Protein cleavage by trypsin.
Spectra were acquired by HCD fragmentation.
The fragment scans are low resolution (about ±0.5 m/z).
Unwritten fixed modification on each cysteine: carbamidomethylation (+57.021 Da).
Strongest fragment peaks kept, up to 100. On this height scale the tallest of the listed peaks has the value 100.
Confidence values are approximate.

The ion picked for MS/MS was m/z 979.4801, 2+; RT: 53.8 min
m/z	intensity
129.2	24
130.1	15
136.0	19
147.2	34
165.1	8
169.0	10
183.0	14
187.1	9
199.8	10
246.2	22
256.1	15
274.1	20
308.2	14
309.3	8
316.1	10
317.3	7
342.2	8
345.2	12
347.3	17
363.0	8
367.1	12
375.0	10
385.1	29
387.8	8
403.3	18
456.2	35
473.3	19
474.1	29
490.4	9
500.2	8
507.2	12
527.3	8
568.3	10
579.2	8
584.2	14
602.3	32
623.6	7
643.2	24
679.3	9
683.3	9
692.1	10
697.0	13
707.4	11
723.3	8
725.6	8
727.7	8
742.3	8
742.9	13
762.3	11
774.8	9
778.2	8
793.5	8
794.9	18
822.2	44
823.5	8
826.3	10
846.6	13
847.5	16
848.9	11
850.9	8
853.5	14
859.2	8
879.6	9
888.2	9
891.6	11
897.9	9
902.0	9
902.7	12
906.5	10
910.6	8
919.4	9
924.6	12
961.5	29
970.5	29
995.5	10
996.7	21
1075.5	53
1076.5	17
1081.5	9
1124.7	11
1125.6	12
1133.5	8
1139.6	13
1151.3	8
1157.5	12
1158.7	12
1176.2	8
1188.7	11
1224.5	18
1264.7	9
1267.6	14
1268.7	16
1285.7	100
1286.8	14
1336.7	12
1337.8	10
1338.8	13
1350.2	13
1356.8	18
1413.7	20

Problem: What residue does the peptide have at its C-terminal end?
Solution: K, that is, lysine.

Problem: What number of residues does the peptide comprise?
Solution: 18 residues in total.

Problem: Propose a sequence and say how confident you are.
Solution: (ac)-SADSAAGAPLPRLCCLEK
Match confidence: 0.99
Also possible: none close

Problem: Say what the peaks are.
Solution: 147.2 y1 +K | 1075.5 y8 | 1188.7 y9 +L | 1285.7 y10 +P | 1356.8 y11 +A | 1413.7 y12 +G | 707.4 y12++ | 742.9 y13++ +A | 879.6 y16++ +DSA | 316.1 b3 +(ac)-SAD | 403.3 b4 +S | 474.1 b5 +A | 602.3 b7 +AG | 129.2 y1-H2O | 961.5 y7-NH3 | 1268.7 y10-NH3 | 183.0 b2-H2O | 385.1 b4-H2O | 456.2 b5-H2O | 527.3 b6-H2O | 584.2 b7-H2O | 822.2 y15++ or y6 | 970.5 p-H2O++ | 1076.5 y8 13C | 1286.8 y10 13C

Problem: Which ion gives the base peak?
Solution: m/z 1285.7 is identified as y10, representing the last 10 residues (PLPRLCCLEK), charge 1+.

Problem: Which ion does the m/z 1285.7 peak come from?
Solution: Peak at m/z 1285.7, assigned y10: the last 10 residues (PLPRLCCLEK), charge 1+.

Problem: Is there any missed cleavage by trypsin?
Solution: 1, C-terminal to R12.